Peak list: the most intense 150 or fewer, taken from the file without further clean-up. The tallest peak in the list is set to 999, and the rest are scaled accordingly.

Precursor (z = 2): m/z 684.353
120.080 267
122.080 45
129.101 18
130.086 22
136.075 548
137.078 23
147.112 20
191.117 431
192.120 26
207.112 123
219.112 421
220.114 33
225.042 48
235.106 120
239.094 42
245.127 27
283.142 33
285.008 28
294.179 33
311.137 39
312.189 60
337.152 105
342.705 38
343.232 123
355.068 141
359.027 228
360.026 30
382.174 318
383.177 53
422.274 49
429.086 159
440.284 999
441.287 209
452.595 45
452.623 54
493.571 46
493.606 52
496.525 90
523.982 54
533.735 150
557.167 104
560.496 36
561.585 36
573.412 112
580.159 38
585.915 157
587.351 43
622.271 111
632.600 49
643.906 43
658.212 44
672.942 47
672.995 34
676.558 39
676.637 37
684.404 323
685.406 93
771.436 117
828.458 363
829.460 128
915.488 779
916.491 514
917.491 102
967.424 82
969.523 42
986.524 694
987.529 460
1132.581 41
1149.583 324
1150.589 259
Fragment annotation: y1 +K (147.112); y3 +PV (343.232); y4 +P (440.284); y5 +F (587.351); y6^2 +P (342.705); y7 +S (771.436); y8 +G (828.458); y9 +S (915.488); y10 +A (986.524); y11 +Y (1149.583); b2 +AF (219.112); b3 +Y (382.174); y1-H2O (129.101); y1-NH3 (130.086); y4-H2O (422.274); a2 (191.117); int YA-CO (207.112); int YA (235.106); int PF (245.127); int FY-CO (283.142); int PPV (294.179); int FY (311.137); imm F (120.080); imm Y (136.075); imm Y M+1 (137.078); a2 M+1 (192.120); b2 M+1 (220.114); b3 M+1 (383.177); y4 M+1 (441.287); y8 M+1 (829.460); y9 M+1 (916.491); y9 M+2 (917.491); y10 M+1 (987.529); y11 M+1 (1150.589)
Top hit: AFYASGSPFPPVK [99%]
Monoisotopic mass: 1366.6921 Da | Explained intensity: 73% | Protein match: Malate dehydrogenase (SS50377_19181, K7R1I6) | Protein positions: 428-440

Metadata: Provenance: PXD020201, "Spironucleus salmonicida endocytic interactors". The sample under study is from Spironucleus salmonicida. Native anti-HA co-immunoprecipitation from wild-type and HA-CHC transgenic S. salmonicida trophozoites without cross-linking; SDS-PAGE, Instant blue staining, in-gel trypsin digestion; label-free LC-MS/MS on Orbitrap Fusion Lumos; Scaffold spectral-count filtering. Experimental condition: extract: native anti-HA co-immunoprecipitation eluate. Protein cleavage by trypsin. Measurements were performed with Orbitrap Fusion Lumos as the instrument.